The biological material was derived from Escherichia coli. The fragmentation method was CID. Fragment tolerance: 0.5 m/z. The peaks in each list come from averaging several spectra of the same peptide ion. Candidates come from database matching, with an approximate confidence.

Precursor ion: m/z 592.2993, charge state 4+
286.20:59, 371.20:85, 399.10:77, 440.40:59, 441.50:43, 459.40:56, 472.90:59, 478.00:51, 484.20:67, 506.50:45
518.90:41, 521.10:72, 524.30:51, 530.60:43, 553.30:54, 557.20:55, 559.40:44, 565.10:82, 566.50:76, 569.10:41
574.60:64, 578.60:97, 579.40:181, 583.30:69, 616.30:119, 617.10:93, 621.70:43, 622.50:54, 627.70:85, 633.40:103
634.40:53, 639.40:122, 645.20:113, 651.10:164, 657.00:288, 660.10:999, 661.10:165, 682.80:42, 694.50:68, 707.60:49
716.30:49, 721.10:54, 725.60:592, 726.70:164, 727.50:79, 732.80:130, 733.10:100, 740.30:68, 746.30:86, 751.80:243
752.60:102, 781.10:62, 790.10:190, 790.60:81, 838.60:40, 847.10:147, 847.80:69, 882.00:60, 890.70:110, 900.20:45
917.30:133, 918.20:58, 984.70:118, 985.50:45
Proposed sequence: IGDISTSNEMSTADAKEDLIKK
Confidence: very strong
Mods: none; Chemical formula: C98H168N26O39S; Explained intensity: 51%; Bonds covered: 10 of 21; Protein: Uncharacterized protein YahO (yahO, P75694); Taxon: Escherichia coli; Residues the ladder does not order: S11-K22
Explained peaks: b3 at 286.20 | y3-17 or a4 at 371.20 | b4 at 399.10 | y15^3+ at 565.10 | y5 or y11^2+ at 616.30 | y17^3+ at 627.70 | y18^3+ at 657.00 | y12^2+ at 660.10 | y13^2+ at 725.60 | y20^3+ at 732.80 | y21^3+ at 751.80 | y14^2+ at 790.10 | y15^2+ at 847.10 | y16^2+ at 890.70 | b9 at 917.30 | b9 13C at 918.20 | y18^2+ at 984.70